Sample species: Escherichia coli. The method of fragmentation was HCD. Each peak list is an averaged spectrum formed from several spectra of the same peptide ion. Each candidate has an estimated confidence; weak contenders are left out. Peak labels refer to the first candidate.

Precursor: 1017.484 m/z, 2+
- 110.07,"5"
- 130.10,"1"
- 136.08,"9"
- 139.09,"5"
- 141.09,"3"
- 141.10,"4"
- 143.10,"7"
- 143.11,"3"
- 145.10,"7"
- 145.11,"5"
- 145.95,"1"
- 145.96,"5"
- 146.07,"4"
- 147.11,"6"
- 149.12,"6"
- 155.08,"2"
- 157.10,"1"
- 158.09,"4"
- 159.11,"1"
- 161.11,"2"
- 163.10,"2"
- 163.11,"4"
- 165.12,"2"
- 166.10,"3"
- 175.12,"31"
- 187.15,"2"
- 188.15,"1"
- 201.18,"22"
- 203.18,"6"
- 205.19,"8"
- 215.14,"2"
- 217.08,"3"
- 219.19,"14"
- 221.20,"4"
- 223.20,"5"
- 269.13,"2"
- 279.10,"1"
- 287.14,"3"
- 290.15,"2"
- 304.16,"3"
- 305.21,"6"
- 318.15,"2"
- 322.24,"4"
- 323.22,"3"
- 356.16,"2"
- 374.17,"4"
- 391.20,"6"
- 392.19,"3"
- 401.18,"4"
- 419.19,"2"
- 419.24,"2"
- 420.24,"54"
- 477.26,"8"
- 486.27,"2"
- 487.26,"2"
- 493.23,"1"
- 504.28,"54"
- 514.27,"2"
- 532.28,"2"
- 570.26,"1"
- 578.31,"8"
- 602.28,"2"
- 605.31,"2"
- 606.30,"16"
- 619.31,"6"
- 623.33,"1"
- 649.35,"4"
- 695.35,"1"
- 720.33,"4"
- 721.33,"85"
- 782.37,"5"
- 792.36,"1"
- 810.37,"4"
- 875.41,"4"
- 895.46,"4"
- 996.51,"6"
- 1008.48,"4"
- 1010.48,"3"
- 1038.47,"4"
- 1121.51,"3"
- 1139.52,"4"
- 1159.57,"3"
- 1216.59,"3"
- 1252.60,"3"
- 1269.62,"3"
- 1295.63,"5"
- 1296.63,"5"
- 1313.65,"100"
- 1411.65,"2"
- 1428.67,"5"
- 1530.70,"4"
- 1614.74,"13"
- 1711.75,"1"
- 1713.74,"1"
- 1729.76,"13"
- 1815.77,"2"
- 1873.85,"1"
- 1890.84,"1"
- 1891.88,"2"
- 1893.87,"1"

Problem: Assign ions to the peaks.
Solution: [(136.08, "imm(Y)"), (155.08, "int PG"), (158.09, "y1-NH3"), (175.12, "y1"), (187.15, "int TL-CO"), (215.14, "int TL"), (217.08, "int SE"), (279.10, "int YD"), (287.14, "y2-NH3"), (304.16, "y2"), (305.21, "cleaved tag"), (318.15, "int PGY"), (374.17, "y3-NH3"), (391.20, "y3"), (392.19, "int LYD"), (420.24, "b1"), (477.26, "b2"), (486.27, "y4-H2O"), (487.26, "y4-NH3"), (493.23, "int TLYD"), (504.28, "y4"), (532.28, "int PGYTL"), (578.31, "a3"), (602.28, "y5-NH3"), (606.30, "b3"), (619.31, "y5"), (695.35, "int PGYTLY"), (721.33, "b4"), (782.37, "y6"), (875.41, "b6"), (895.46, "y7"), (996.51, "y8"), (1008.48, "parent-H2O^2+"), (1010.48, "a7"), (1038.47, "b7"), (1121.51, "b8-H2O"), (1139.52, "b8"), (1159.57, "y9"), (1216.59, "y10"), (1252.60, "b9"), (1295.63, "y11-H2O"), (1296.63, "y11-NH3"), (1313.65, "y11"), (1411.65, "y12-NH3"), (1428.67, "y12"), (1530.70, "b11"), (1614.74, "y14")]

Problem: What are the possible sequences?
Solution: (+304.21)-DGEDPGYTLYDLSER
Probability: 99%

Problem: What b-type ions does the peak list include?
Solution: b1, b2, b3, b4, b6, b7, b8, b9 and b11.

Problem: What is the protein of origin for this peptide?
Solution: Glutamate decarboxylase alpha (gadA, P69908), residues 384 to 398 (shared; other genes: 1).

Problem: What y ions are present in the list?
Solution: y1, y2, y3, y4, y5, y6, y7, y8, y9, y10, y11, y12 and y14.

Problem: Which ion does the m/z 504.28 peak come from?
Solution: At m/z 504.28: y4, corresponding to the last 4 residues (LSER), charge 1+.